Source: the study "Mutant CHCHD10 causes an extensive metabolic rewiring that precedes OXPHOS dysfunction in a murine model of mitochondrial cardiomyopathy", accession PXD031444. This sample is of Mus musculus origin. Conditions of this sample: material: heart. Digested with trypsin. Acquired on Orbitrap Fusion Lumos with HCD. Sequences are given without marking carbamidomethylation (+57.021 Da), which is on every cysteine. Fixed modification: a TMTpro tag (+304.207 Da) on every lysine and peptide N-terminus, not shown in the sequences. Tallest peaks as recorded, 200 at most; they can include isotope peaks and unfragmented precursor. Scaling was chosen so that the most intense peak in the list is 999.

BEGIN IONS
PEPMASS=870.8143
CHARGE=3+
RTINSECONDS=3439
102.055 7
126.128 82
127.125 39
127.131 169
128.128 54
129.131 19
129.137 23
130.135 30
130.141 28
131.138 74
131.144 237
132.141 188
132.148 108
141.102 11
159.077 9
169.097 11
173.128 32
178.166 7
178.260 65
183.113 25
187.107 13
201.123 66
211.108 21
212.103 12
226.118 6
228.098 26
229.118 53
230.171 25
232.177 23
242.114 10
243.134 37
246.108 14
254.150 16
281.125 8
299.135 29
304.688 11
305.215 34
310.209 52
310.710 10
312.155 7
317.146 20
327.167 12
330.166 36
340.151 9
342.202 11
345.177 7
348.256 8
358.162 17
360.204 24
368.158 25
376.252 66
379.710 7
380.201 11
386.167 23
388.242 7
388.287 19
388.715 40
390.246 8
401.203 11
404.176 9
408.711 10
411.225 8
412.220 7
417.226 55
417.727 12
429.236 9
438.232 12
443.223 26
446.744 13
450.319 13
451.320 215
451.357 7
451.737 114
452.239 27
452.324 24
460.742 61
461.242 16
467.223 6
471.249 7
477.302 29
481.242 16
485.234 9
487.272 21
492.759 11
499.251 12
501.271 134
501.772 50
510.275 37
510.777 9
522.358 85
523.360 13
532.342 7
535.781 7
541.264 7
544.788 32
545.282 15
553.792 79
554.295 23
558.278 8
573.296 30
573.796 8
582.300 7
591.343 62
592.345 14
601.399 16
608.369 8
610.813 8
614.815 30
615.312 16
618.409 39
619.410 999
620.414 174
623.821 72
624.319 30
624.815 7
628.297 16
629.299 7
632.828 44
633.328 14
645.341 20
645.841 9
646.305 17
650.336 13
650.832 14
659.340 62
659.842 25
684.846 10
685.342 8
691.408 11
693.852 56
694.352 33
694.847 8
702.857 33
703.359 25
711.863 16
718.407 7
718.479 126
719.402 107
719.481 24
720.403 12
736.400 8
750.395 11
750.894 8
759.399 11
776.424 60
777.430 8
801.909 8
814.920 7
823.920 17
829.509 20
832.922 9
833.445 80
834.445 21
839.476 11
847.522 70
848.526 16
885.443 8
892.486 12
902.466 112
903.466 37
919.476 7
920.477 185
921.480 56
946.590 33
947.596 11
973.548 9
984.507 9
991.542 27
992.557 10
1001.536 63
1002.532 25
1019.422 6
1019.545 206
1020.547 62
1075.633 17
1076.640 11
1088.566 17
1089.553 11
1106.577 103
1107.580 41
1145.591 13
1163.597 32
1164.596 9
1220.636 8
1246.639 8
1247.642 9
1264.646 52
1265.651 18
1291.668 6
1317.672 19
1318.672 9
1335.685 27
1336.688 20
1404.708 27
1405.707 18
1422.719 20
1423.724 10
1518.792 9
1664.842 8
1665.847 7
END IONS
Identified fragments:
102.055 → imm(E)
126.128 → reporter
127.125 → reporter
127.131 → reporter
128.128 → reporter
129.131 → reporter
129.137 → reporter
130.135 → reporter
130.141 → reporter
131.138 → reporter
131.144 → reporter
132.141 → reporter
132.148 → reporter
141.102 → internal PA-28
159.077 → internal GT
169.097 → internal PA
173.128 → internal SL-28
183.113 → internal SL-18
187.107 → internal SV
201.123 → internal SL
211.108 → internal EV-18
228.098 → internal SGT-18
229.118 → internal EV
243.134 → internal LE
246.108 → internal SGT
305.215 → cleaved tag
310.209 → y3^2
310.710 → y3^2 13C
312.155 → internal SLE-18
317.146 → internal SGTA
330.166 → internal SLE
340.151 → internal EVE-18
342.202 → internal LEV
345.177 → internal VSGT
348.256 → a1
358.162 → internal EVE
376.252 → b1
401.203 → internal ASLE
429.236 → internal SLEV
451.320 → y1
471.249 → internal LEVE
477.302 → b2
522.358 → y2
523.360 → y2 13C
591.343 → b3
592.345 → b3 13C
601.399 → y3-18
619.410 → y3
620.414 → y3 13C
691.408 → a4
718.479 → y4
719.402 → b4
719.481 → y4 13C
720.403 → b4 13C
759.399 → b5-17
776.424 → b5
777.430 → b5 13C
829.509 → y5-18
833.445 → b6
834.445 → b6 13C
847.522 → y5
848.526 → y5 13C
892.486 → a7
902.466 → b7-18
903.466 → b7-18 13C
920.477 → b7
921.480 → b7 13C
946.590 → y6
947.596 → y6 13C
1001.536 → b8-18
1002.532 → b8-18 13C
1019.545 → b8
1020.547 → b8 13C
1075.633 → y7
1076.640 → y7 13C
1088.566 → b9-18
1089.553 → b9-17
1106.577 → b9
1107.580 → b9 13C
1145.591 → b10-18
1163.597 → b10
1164.596 → b10 13C
1246.639 → b11-18
1247.642 → b11-18 13C
1264.646 → b11
1265.651 → b11 13C
1317.672 → b12-18
1318.672 → b12-18 13C
1335.685 → b12
1336.688 → b12 13C
1404.708 → b13-18
1405.707 → b13-18 13C
1422.719 → b13
1423.724 → b13 13C
1664.842 → b15
1665.847 → b15 13C
Call: ATNQGGSVSGTASLEVEVPAK
Posterior probability: 99%
Mods: only the fixed ones; Molecular formula: C99[13C]14H190N26[15N]4O39; Precursor error: +2.0 ppm; Matched intensity: 71%; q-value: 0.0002; From protein: Titin (Ttn, A2ASS6); Residues: 32793-32813; Protein's organism: Mus musculus; Stretches of unproven order: none